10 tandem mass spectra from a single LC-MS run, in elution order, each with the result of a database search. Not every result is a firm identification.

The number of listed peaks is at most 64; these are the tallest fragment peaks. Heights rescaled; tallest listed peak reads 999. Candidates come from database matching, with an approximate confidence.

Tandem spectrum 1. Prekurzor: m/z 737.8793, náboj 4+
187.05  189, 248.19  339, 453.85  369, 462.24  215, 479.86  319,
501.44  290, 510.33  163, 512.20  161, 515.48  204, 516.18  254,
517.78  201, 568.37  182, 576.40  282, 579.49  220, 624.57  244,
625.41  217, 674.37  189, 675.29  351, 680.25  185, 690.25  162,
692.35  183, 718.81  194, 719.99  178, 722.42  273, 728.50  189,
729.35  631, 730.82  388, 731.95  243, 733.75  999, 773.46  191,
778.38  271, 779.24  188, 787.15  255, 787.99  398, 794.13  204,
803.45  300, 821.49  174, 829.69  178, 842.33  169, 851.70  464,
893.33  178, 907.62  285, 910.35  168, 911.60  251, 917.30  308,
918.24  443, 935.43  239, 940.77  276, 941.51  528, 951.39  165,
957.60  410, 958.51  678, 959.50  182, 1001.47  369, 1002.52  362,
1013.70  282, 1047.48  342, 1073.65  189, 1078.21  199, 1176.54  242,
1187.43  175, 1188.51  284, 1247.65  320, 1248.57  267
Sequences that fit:
1. KALQEAHQQTLDD[-18.0106]LQAEEDKVNTLTK: 0.45
2. KALQEAHQQTLD[-18.0106]DLQAEEDKVNTLTK: 0.45
Precursor neutral mass: 2947.488 Da
Peak assignments (first sequence): {"248.19": "y2", "462.24": "y4", "576.40": "y5", "675.29": "y6", "803.45": "y7", "918.24": "y8", "1047.48": "y9", "1176.54": "y10", "1247.65": "y11", "907.62": "y16^2", "917.30": "y24^3", "778.38": "b7", "453.85": "b8^2", "517.78": "b9^2", "568.37": "b10^2", "730.82": "b13^2", "851.70": "b15^2", "951.39": "b17^2", "1073.65": "b19^2", "1187.43": "b21^2"}

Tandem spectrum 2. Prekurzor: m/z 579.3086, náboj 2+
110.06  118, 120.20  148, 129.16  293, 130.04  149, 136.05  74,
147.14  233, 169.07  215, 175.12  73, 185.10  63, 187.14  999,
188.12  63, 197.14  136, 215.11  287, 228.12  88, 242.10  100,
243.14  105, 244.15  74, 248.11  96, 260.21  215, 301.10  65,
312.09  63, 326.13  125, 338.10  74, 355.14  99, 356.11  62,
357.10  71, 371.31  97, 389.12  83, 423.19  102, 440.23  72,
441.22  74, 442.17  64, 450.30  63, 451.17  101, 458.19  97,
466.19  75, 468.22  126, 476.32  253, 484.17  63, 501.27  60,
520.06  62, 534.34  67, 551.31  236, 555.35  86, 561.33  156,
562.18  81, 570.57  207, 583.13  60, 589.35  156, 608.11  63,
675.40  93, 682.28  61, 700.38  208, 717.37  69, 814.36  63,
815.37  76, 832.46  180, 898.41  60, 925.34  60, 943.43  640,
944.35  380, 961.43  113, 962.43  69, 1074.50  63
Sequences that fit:
1. TLE[-18.0106]DQLSELK: 0.40
2. TLE[-18.0106]DQLSEIK: 0.40
Precursor neutral mass: 1156.603 Da
Peak assignments (first sequence): {"147.14": "y1", "260.21": "y2", "389.12": "y3", "476.32": "y4", "589.35": "y5", "717.37": "y6", "832.46": "y7", "943.43": "y8", "215.11": "b2", "326.13": "b3", "441.22": "b4", "682.28": "b6", "898.41": "b8", "129.16": "y1-18", "242.10": "y2-18", "243.14": "y2-17", "371.31": "y3-18", "458.19": "y4-18", "700.38": "y6-17", "814.36": "y7-18", "815.37": "y7-17", "197.14": "b2-18", "423.19": "b4-18", "551.31": "b5-18", "187.14": "a2", "570.57": "p-18^2", "944.35": "y8+i"}

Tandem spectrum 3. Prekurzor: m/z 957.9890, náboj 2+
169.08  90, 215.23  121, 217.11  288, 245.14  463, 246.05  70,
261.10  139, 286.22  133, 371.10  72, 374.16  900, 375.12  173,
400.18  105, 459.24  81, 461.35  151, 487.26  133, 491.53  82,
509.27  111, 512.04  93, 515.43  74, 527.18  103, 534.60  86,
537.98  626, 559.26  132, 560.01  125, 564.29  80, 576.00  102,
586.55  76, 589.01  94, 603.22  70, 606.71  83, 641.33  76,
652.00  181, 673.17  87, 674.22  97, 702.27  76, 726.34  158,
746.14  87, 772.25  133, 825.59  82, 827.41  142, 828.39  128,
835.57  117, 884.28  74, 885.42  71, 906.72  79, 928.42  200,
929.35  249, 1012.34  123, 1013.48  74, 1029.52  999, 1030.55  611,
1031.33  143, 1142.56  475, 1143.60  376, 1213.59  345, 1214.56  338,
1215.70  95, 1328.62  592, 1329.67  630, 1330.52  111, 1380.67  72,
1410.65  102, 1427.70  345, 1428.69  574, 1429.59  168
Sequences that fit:
1. IMEIVDAITTTAQSHQR with an M+1 precursor: 0.90
Bond coverage: 11 of 16; Protein: ATP-dependent 6-phosphofructokinase, muscle type (PFKM, P08237); Organism: Homo sapiens; Precursor neutral mass: 1913.963 Da (M+1 peak)
Peak assignments: {"527.18": "y4", "726.34": "y6", "827.41": "y7", "928.42": "y8", "1029.52": "y9", "515.43": "y9^2", "1142.56": "y10", "1213.59": "y11", "1328.62": "y12", "1427.70": "y13", "835.57": "y15^2", "245.14": "b2", "374.16": "b3", "487.26": "b4", "772.25": "b7", "885.42": "b8", "286.22": "y2-17", "509.27": "y4-18", "1410.65": "y13-17", "217.11": "a2", "459.24": "a4", "375.12": "b3+i", "1030.55": "y9+i", "1143.60": "y10+i"}

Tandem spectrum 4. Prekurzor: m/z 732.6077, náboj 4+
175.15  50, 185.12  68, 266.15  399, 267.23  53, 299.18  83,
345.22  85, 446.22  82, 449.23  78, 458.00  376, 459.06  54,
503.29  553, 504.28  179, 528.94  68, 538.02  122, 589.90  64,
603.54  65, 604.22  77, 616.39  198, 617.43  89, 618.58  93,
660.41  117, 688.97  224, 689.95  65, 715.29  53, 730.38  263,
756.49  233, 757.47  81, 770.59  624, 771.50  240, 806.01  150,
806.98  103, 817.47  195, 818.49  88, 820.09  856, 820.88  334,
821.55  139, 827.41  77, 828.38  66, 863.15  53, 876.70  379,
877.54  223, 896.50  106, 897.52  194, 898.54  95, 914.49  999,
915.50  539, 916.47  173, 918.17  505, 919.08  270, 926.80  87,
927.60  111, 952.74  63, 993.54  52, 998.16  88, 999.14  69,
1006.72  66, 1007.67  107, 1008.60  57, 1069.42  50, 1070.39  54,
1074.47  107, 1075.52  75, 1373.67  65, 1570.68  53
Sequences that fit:
1. AGHPFMWN[+0.9840]QHLGYVLTC[+57.0215]PSNLGTGLR: 0.50
2. AGHPFMWNQ[+0.9840]HLGYVLTC[+57.0215]PSNLGTGLR: 0.25
3. AGHPFMWNQHLGYVLTC[+57.0215]PSNLGTGLR with an M+1 precursor: 0.05
Protein: Creatine kinase M-type (CKM, P06732); Organism: Homo sapiens; Precursor neutral mass: 2926.402 Da
Peak assignments (first sequence): {"175.15": "y1", "345.22": "y3", "446.22": "y4", "503.29": "y5", "616.39": "y6", "730.38": "y7", "817.47": "y8", "914.49": "y9", "458.00": "y9^2", "1074.47": "y10", "538.02": "y10^2", "993.54": "y18^2", "266.15": "b3", "827.41": "b7", "1070.39": "b9", "604.22": "b10^2", "770.59": "b13^2", "820.09": "b14^2", "876.70": "b15^2", "927.60": "b16^2", "1007.67": "b17^2", "896.50": "y9-18", "897.52": "y9-17", "504.28": "y5+i", "617.43": "y6+i", "818.49": "y8+i", "898.54": "y9-17+i", "915.50": "y9+i", "1075.52": "y10+i"}

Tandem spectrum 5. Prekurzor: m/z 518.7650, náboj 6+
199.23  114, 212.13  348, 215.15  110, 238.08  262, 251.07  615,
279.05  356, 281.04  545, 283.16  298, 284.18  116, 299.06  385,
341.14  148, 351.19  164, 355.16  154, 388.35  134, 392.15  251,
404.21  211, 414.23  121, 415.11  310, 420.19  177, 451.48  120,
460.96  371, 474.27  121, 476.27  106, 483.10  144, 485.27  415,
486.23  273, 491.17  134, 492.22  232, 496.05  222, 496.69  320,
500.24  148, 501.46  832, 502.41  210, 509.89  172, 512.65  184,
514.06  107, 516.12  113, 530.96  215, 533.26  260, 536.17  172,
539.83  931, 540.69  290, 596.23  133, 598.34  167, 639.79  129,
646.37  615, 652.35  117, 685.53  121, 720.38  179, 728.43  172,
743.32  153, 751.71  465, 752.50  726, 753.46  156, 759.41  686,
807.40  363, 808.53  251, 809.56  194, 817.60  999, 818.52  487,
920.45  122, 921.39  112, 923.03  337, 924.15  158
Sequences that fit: none found
Precursor neutral mass: 3106.546 Da

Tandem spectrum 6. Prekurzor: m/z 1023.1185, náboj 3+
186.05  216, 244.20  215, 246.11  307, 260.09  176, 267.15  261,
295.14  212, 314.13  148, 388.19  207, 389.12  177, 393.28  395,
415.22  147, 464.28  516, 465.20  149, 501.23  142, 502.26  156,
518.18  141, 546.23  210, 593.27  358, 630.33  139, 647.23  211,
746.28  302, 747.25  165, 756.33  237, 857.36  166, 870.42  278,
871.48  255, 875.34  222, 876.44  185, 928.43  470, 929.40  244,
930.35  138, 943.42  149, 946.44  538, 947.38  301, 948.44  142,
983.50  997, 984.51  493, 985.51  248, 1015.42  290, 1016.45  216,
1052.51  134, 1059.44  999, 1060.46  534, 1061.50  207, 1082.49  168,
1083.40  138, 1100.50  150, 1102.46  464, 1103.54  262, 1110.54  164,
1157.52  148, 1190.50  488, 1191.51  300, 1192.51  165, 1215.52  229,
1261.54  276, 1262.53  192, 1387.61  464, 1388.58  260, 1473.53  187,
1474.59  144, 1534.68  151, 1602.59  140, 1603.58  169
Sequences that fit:
1. QKYSPLSAEYDGYSSEASIDEGNC[+57.0215]IQR: 0.25
2. IC[+57.0215]NNGRC[+57.0215]INTDGSFHC[+57.0215]VC[+57.0215]NAGFHVTR with an M+1 precursor: 0.20
Precursor neutral mass: 3066.334 Da
Peak assignments (first sequence): {"875.34": "b8", "857.36": "b8-18"}

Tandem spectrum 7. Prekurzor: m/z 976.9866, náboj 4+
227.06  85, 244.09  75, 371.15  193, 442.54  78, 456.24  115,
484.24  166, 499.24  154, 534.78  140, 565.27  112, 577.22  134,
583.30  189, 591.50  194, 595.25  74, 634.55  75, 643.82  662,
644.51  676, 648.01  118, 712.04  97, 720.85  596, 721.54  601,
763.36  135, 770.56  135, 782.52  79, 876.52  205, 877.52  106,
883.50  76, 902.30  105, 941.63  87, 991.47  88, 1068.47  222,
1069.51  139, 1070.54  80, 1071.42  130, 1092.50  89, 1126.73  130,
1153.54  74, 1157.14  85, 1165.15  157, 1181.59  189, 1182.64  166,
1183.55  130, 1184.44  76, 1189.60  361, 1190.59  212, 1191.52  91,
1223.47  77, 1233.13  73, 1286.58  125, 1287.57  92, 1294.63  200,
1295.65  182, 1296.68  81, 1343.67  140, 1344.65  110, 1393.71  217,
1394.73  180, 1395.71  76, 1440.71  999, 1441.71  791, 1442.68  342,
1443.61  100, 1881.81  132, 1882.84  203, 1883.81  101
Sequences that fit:
1. SRPSAPWTGQ[+0.9840]IIVTEEEPSEGIVPGPPTDLSVTEATR: 0.40
2. SRPSAPWTGQIIVTEEEPSEGIVPGPPTDLSVTEATR with an M+1 precursor: 0.15
Precursor neutral mass: 3903.917 Da
Peak assignments (first sequence): {"577.22": "y5", "763.36": "y7", "876.52": "y8", "991.47": "y9", "1092.50": "y10", "1189.60": "y11", "595.25": "y11^2", "1286.58": "y12", "643.82": "y12^2", "1343.67": "y13", "1440.71": "y14", "720.85": "y14^2", "770.56": "y15^2", "244.09": "b2", "499.24": "b5", "782.52": "b7", "883.50": "b8", "442.54": "b8^2", "1882.84": "b17", "1233.13": "b23^2", "227.06": "b2-17", "1190.59": "y11+i", "1287.57": "y12+i", "1344.65": "y13+i", "1441.71": "y14+i", "1883.81": "b17+i"}

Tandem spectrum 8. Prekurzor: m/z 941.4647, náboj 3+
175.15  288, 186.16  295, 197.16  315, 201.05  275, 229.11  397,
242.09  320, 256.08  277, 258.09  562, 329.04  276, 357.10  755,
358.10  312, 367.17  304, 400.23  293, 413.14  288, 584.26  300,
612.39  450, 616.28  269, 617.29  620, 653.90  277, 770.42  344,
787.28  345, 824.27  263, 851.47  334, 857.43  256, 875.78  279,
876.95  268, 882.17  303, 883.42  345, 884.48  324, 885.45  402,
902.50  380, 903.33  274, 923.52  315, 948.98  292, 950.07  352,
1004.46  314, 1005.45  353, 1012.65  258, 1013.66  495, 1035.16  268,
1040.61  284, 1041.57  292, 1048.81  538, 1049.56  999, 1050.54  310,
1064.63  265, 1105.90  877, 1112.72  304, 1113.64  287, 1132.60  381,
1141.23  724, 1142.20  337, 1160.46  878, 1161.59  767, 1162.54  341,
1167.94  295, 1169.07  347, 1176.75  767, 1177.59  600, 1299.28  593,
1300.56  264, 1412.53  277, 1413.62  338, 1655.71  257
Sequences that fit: no reliable match
Precursor neutral mass: 2821.372 Da

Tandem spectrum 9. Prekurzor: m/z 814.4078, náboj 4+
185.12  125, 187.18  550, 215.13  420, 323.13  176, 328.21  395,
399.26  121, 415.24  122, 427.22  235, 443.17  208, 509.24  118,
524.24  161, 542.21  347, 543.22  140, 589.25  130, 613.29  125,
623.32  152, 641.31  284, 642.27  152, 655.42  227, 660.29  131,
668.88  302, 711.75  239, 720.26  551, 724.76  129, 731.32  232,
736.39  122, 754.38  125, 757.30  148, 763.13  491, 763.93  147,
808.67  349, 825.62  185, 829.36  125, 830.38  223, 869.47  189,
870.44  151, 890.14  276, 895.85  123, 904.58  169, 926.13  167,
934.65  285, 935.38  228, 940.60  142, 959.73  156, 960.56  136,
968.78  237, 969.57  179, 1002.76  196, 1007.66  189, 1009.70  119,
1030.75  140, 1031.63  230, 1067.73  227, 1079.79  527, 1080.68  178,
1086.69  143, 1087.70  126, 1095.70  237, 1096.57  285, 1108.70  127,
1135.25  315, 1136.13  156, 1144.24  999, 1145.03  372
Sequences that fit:
1. TIIVDVLDVPGPVGTPFLAHNLTNESC[+305.0682]K: 0.85
Mass error: +0.7 ppm; Bond coverage: 12 of 27; Protein: Titin (TTN, Q8WZ42); Organism: Homo sapiens; Precursor neutral mass: 3253.602 Da
Peak assignments: {"443.17": "y5^2", "940.60": "y14^2", "1095.70": "y18^2", "1144.24": "y19^2", "763.13": "y19^3", "215.13": "b2", "328.21": "b3", "427.22": "b4", "542.21": "b5", "641.31": "b6", "754.38": "b7", "869.47": "b8", "1135.25": "b22^2", "524.24": "b5-18", "623.32": "b6-18", "736.39": "b7-18", "187.18": "a2", "399.26": "a4", "543.22": "b5+i"}

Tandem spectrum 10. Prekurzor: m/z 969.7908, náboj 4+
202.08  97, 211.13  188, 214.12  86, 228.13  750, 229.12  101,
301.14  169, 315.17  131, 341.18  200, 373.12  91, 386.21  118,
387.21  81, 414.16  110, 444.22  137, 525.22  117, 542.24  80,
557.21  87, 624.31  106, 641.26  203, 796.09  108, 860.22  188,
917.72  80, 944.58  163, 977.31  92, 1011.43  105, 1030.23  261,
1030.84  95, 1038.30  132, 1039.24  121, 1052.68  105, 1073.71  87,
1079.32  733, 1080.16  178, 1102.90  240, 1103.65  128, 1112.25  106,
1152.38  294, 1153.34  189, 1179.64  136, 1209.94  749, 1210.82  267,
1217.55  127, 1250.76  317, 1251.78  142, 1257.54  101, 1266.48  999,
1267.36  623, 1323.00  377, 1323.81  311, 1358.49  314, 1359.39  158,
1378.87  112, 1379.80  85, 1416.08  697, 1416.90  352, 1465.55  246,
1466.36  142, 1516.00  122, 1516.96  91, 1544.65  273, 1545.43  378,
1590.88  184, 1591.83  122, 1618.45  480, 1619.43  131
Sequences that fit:
1. VQLSNVFGTVDAILDVEIQDKPDKPTGPIVIEALLK with an M+1 precursor: 0.85
Bond coverage: 24 of 35; Protein: Titin (TTN, Q8WZ42); Organism: Homo sapiens; Precursor neutral mass: 3875.134 Da (M+1 peak)
Peak assignments: {"373.12": "y3", "444.22": "y4", "1052.68": "y10", "1250.76": "y12", "1378.87": "y13", "1590.88": "y15", "796.09": "y15^2", "860.22": "y16^2", "917.72": "y17^2", "1038.30": "y19^2", "1102.90": "y20^2", "1152.38": "y21^2", "1209.94": "y22^2", "1266.48": "y23^2", "1323.00": "y24^2", "1358.49": "y25^2", "1416.08": "y26^2", "1465.55": "y27^2", "977.31": "y27^3", "1516.00": "y28^2", "1544.65": "y29^2", "1112.25": "y31^3", "228.13": "b2", "341.18": "b3", "542.24": "b5", "641.26": "b6", "1545.43": "b29^2", "1030.84": "b29^3", "211.13": "b2-17", "525.22": "b5-17", "624.31": "b6-17", "1079.32": "b20^2 or y30^3", "1251.78": "y12+i", "1379.80": "y13+i", "1591.83": "y15+i"}

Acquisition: Sample origin: Homo sapiens. Conditions of this sample: material: skeletal muscle biopsy; clinical group: healthy (no neuromuscular disorder); extract: whole tissue protein lysate, tryptic digest. The digest was prepared with trypsin. Instrument used: Orbitrap Fusion Lumos. Fragmentation used: HCD. Low-resolution MS/MS; allow 0.5 m/z on fragment masses.